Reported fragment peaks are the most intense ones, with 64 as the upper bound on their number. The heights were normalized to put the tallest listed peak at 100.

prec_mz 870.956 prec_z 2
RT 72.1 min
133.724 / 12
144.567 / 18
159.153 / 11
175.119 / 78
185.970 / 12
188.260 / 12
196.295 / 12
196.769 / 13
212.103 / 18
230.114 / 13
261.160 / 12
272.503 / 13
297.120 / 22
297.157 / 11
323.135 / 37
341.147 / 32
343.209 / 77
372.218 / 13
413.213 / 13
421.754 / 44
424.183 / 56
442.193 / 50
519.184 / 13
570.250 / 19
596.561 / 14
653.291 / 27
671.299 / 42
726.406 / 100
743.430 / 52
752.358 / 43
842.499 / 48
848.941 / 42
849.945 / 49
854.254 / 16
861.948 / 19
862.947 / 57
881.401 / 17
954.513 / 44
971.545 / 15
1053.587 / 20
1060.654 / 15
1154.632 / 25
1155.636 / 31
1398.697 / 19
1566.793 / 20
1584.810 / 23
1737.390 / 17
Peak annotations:
- 175.119: y1
- 343.209: y3
- 743.430: y6
- 842.499: y7
- 421.754: y7 2+
- 971.545: y8
- 341.147: b3
- 442.193: b4
- 570.250: b5
- 671.299: b6
- 1398.697: b12
- 1566.793: b14
- 726.406: y6-NH3
- 954.513: y8-NH3
- 1053.587: y9-NH3
- 1154.632: y10-NH3
- 323.135: b3-H2O
- 424.183: b4-H2O
- 653.291: b6-H2O
- 752.358: b7-H2O
- 881.401: b8-H2O
- 861.948: precursor-H2O 2+
- 212.103: internal TQ-H2O
- 230.114: internal TQ
- 1155.636: y10-NH3 iso1
Sequence: (pyro)-QTQTQTVEVPFRPAR
Posterior probability: 99%
Modified residues: cyclisation to pyroglutamate on the N-terminus
Elemental formula: C76H121N23O24
Explained intensity: 69%
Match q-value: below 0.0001
Order not fixed by the main ion series: Q1-Q3, P10-R12, P13-A14

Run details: The sample was obtained from Dicentrarchus labrax. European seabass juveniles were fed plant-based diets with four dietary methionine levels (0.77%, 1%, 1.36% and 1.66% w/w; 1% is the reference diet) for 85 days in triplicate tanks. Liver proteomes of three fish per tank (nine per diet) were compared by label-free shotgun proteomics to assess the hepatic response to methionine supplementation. Conditions of this sample: material: liver; time: 85 days of feeding. Digested with trypsin. Acquired on Q Exactive.